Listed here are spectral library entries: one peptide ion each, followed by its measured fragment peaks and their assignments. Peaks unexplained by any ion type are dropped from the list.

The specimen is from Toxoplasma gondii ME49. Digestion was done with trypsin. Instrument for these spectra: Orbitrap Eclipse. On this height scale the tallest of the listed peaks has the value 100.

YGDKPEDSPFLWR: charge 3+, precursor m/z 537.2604
120.081; 11.5 [F immonium] / 136.075; 100.0 [Y immonium] / 159.092; 6.4 [W immonium] / 175.119; 22.1 [y1] /
221.094; 5.8 [b2] / 344.172; 8.1 [y2-NH3] / 359.706; 38.6 [y5++] / 361.200; 19.6 [y2] /
429.165; 8.7 [internal-PEDS] / 474.283; 47.2 [y3] / 573.788; 10.0 [y9++] / 621.352; 61.4 [y4] /
718.404; 69.4 [y5] / 723.858; 18.2 [y12++] / 874.367; 11.0 [b8-H2O] / 892.371; 24.5 [b8] /
920.458; 11.2 [y7] / 1136.507; 8.7 [b10] / 1146.559; 40.8 [y9]
ID confidence: 99%

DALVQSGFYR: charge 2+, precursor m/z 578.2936
84.044; 2.2 [Q-NH3 immonium] / 86.096; 25.6 [L/I immonium] / 101.071; 3.8 [Q immonium] / 112.087; 2.0 [R-NH3 immonium] /
120.080; 8.7 [F immonium] / 136.075; 6.5 [Y immonium] / 159.076; 11.1 [a2] / 175.119; 9.0 [y1] /
185.165; 7.0 [internal-LV-CO] / 187.071; 23.1 [b2] / 213.160; 4.5 [internal-LV] / 228.134; 3.1 [internal-VQ] /
272.161; 5.9 [a3] / 300.156; 43.2 [b3] / 321.158; 3.9 [y2-NH3] / 338.183; 4.6 [y2] /
370.182; 4.7 [y6-H2O++] / 399.223; 5.7 [b4] / 542.275; 17.5 [y4] / 629.306; 48.3 [y5] /
739.353; 8.6 [y6-H2O] / 740.339; 12.8 [y6-NH3] / 757.365; 100.0 [y6] / 839.404; 3.5 [y7-NH3] /
856.433; 60.3 [y7] / 969.517; 8.7 [y8]
ID confidence: 99%

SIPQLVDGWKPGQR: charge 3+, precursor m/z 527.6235
159.092; 13.7 [W immonium] / 173.128; 94.0 [a2] / 175.119; 11.8 [y1] / 185.165; 32.8 [internal-LV-CO] /
201.123; 19.4 [b2] / 213.159; 11.8 [internal-LV] / 226.119; 46.3 [internal-PQ] / 229.129; 12.6 [y4++] /
339.204; 19.4 [internal-IPQ] / 414.728; 21.0 [y7++] / 457.253; 100.0 [y4] / 460.919; 42.0 [y12+++] /
461.254; 44.0 [y12+++ isotope] / 521.774; 9.3 [y9++] / 553.299; 10.2 [internal-PQLVD] / 578.319; 23.2 [y10++] /
578.821; 31.7 [y10++ isotope] / 585.345; 18.3 [y5] / 633.843; 20.0 [y11-NH3++] / 642.344; 13.8 [y11++] /
690.876; 35.9 [y12++] / 691.377; 42.3 [y12++ isotope] / 695.351; 15.0 [b13-NH3++] / 828.447; 23.7 [y7] /
943.474; 23.7 [y8] / 1042.526; 15.4 [y9] / 1155.621; 22.9 [y10]
ID confidence: 99%

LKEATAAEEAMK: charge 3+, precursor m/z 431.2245
102.054; 36.3 [E immonium] / 104.052; 11.1 [M immonium] / 129.101; 100.0 [y1-H2O] / 130.086; 41.6 [y1-NH3] /
147.112; 83.3 [y1] / 278.153; 46.7 [y2] / 349.191; 40.7 [y3] / 460.223; 20.7 [y4-H2O] /
478.232; 61.5 [y4] / 589.266; 21.1 [y5-H2O] / 607.276; 85.7 [y5] / 614.347; 40.5 [b6] /
678.314; 89.8 [y6] / 749.354; 41.6 [y7]
ID confidence: 99%